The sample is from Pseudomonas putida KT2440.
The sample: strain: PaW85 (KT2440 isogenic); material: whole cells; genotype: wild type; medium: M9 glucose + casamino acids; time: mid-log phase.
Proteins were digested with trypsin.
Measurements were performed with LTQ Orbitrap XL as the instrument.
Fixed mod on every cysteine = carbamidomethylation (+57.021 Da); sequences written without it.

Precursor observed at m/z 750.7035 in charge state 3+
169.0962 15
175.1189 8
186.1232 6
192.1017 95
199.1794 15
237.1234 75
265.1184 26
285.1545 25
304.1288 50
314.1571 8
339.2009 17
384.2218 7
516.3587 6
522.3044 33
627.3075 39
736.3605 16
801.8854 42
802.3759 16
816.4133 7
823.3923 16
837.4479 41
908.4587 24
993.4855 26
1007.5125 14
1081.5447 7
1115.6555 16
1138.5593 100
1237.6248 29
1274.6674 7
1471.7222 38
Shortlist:
- YTGLNVMSFVGGMDFDKQLK (prob. 0.90)
Formula: C101H156N24O30S2; Monoisotopic mass: 2249.0861 Da; Explained intensity: 57%; Cleavages seen: 8 of 19; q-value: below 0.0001; From protein: ATP-dependent RNA helicase RhlB (rhlB, Q88NB7); Observed mass: 2249.089 Da
Fragment matches: a2 (237.1234), b2 (265.1184), internal GLN (285.1545), b3-H2O (304.1288), internal GLNV (384.2218), y4 (516.3587), y13 2+ (736.3605), y14 2+ (801.8854), y16 2+ (908.4587), y18 2+ (993.4855), y9 (1081.5447), y10 (1138.5593), y11 (1237.6248), y13 (1471.7222)